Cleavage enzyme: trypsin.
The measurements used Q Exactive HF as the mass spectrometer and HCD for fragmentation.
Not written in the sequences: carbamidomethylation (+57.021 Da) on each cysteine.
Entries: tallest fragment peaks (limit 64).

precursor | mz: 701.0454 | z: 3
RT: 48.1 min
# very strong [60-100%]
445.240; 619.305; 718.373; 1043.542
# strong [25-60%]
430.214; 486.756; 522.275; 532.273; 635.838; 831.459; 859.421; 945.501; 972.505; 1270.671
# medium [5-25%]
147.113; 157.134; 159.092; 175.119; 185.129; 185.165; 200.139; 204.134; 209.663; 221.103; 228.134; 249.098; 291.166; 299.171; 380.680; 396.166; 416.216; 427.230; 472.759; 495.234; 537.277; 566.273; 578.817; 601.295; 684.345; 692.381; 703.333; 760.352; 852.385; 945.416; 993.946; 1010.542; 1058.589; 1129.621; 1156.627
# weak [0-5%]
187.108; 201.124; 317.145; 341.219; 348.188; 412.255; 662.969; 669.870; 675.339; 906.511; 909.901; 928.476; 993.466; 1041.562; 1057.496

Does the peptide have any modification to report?
Yes, the peptide carries cyclisation to pyroglutamate on the N-terminus.

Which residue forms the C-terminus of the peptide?
Lysine, i.e. K.

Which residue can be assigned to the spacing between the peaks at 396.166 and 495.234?
Observed difference: 99.068. Matching residue: valine (V). Residue mass: 99.068.

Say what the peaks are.
147.113 is y1 +K; 204.134 is y2 +G; 291.166 is y3 +S; 348.188 is y4 +G; 445.240 is y5 +P; 532.273 is y6 +S; 619.305 is y7 +S; 718.373 is y8 +V; 831.459 is y9 +L; 945.501 is y10 +N; 1058.589 is y11 +L; 1129.621 is y12 +A; 249.098 is b2 +[Gln->pyro-Glu]-QH; 396.166 is b3 +F; 495.234 is b4 +V; 566.273 is b5 +A; 703.333 is b6 +H; 760.352 is b7 +G; 380.680 is b7^2+; 859.421 is b8 +V; 430.214 is b8^2+; 972.505 is b9 +L; 486.756 is b9^2+; 1043.542 is b10 +A; 522.275 is b10^2+; 1156.627 is b11 +L; 578.817 is b11^2+; 1270.671 is b12 +N; 635.838 is b12^2+; 692.381 is b13^2+ +L; 187.108 is y2-NH3; 427.230 is y5-H2O; 601.295 is y7-H2O; 928.476 is y10-NH3; 1041.562 is y11-NH3; 221.103 is a2; 675.339 is a6; 157.134 is LA-CO internal; 185.129 is LA internal; 200.139 is LN-CO internal; 228.134 is LN internal; 299.171 is ALN internal; 341.219 is LNL internal; 412.255 is LALN internal

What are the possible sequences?
[Gln->pyro-Glu]-QHFVAHGVLALNLVSSPGSGK
Confidence in the match: 0.99
Next best: none close

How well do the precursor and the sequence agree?
The calculated value is m/z 701.0445, and the resulting error is +1.3 ppm.

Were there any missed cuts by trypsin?
No.